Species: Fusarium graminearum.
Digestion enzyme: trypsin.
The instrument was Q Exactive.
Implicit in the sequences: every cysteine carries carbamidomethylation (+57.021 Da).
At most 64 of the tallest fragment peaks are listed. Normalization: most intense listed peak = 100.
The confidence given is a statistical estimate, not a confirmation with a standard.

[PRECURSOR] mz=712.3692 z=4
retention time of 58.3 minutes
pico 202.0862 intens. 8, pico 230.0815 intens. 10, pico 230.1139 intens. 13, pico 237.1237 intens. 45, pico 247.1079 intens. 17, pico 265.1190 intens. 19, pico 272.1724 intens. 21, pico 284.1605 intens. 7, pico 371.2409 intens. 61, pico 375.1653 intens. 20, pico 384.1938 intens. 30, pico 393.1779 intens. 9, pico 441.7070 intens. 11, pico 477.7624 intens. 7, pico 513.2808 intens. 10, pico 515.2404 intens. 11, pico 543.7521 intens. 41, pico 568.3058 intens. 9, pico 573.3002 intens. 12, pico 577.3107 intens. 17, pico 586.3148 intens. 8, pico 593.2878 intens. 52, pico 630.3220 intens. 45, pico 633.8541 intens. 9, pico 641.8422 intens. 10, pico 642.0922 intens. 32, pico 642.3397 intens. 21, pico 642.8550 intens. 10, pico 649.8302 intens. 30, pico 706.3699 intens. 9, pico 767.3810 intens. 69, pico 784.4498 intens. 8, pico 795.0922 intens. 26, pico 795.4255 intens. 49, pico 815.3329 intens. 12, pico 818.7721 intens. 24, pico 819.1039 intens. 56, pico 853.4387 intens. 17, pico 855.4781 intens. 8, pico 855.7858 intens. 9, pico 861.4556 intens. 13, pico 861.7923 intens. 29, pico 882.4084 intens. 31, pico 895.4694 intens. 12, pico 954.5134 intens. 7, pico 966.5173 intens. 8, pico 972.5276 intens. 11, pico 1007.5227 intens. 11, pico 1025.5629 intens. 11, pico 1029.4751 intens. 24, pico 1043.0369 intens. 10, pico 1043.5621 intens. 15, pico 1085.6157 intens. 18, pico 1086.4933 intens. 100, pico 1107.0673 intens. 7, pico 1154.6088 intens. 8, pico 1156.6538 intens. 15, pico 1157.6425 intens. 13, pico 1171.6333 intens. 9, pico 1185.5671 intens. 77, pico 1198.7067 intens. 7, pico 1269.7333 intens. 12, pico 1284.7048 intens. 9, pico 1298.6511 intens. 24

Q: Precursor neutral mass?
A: Result 2845.448 Da; calc: (m/z − 1.00728) × 4.

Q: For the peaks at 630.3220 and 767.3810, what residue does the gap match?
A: The match is histidine (H): gap 137.0590, residue mass 137.0589.

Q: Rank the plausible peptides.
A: YTQAGGVRPFGISTLIVGFDHGSDVPR (prob. 99%)

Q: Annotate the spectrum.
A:
230.11  internal TQ
237.12  a2
247.11  b2-H2O
265.12  b2
272.17  y2
371.24  y3
375.17  b3-H2O
384.19  y7^2
393.18  b3
441.71  y8^2
515.24  y9^2
543.75  y10^2
573.30  y5
593.29  y11^2
630.32  y6
649.83  y12^2
706.37  y13^2
767.38  y7
795.09  y23^3
795.43  y23^3 isotope
818.77  y24^3
819.10  y24^3 isotope
861.46  y25^3
861.79  y25^3 isotope
882.41  y8
1007.52  y19^2
1029.48  y9
1086.49  y10
1154.61  y22-H2O^2
1185.57  y11
1298.65  y12

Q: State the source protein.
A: Uncharacterized protein (MDCFG202_LOCUS12275, A0A8H3JZE1, Gibberella zeae), residues 198 to 224; number of other genes with the same peptide: 1.